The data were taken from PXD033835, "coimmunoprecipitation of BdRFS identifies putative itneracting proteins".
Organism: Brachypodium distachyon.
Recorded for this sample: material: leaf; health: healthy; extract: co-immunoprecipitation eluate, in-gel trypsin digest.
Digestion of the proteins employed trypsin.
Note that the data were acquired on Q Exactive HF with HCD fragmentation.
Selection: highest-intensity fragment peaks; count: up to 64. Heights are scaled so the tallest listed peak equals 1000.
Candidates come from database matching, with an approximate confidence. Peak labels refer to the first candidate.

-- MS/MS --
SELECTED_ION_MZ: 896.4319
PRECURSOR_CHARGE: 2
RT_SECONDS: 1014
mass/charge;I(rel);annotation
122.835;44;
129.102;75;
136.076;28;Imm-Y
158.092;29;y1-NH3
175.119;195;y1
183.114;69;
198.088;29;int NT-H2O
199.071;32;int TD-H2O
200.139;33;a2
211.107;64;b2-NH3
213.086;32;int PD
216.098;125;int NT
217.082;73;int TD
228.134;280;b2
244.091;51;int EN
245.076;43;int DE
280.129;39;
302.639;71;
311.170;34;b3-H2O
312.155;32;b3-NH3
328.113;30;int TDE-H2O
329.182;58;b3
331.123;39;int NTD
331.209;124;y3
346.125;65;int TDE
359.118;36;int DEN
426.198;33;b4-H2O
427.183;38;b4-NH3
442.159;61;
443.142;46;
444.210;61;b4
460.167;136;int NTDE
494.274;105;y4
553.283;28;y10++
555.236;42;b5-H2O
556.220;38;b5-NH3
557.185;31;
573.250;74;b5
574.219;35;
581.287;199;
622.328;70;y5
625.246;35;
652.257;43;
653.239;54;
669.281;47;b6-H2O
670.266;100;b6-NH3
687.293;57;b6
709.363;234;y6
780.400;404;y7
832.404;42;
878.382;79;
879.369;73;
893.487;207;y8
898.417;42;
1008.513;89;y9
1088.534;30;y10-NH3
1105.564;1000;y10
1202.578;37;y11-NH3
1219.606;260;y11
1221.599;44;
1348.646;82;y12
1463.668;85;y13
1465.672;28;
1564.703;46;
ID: LNTDENPDIASQYGVR 99%
Mods: none; Molecular formula: C75H118N22O29; Theoretical neutral mass: 1790.8435 Da; Precursor error: +3.2 ppm; From protein: Thioredoxin domain-containing protein (LOC100835992, I1IZZ1); Position in protein: 125-140; Measured neutral mass: 1790.849 Da